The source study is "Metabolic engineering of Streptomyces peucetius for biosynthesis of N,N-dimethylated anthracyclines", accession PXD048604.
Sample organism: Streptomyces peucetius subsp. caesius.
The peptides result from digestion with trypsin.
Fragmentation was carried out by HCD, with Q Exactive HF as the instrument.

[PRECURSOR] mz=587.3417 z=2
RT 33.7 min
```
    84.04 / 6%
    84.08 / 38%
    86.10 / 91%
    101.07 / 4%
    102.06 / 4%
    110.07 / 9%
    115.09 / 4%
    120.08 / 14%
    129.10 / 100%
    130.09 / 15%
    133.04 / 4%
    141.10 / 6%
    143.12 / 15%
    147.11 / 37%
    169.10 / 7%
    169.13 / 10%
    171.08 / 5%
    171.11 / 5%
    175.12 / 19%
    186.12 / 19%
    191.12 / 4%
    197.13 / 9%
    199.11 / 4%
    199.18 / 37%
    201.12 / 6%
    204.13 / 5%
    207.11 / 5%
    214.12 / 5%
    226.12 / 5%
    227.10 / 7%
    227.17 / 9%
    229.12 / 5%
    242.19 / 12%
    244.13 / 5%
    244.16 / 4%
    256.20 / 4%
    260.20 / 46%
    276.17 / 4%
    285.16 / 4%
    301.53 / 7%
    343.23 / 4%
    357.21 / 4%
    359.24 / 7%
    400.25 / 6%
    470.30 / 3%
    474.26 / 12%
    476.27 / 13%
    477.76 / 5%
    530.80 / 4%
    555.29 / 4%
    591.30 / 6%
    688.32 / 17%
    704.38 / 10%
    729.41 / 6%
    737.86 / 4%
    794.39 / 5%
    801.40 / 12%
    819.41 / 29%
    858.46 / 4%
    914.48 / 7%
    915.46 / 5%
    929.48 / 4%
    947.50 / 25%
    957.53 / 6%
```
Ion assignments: 84.08 imm. K-NH3, 86.10 imm. L/I, 129.10 y1-H2O, 130.09 y1-NH3, 147.11 y1, 199.18 a2, 201.12 DL-CO internal, 227.17 b2, 229.12 DL internal, 242.19 y2-H2O, 260.20 y2, 357.21 y3-H2O, 470.30 b4, 474.26 y8(2+), 476.27 y4, 530.80 y9(2+), 591.30 y5, 704.38 y6, 801.40 y7-H2O, 819.41 y7, 914.48 b8, 947.50 y8
First choice: ILKDLDTDIK
Estimated confidence: 0.99
Formula: C52H92N12O18
Calculated monoisotopic mass: 1172.6653 Da
Share of listed intensity explained: 65%
Bond coverage: 8 of 9
Protein match: Hypoxanthine phosphoribosyltransferase (hpt, A0ABY6IHT0)
Order not fixed by the main ion series: T7-D8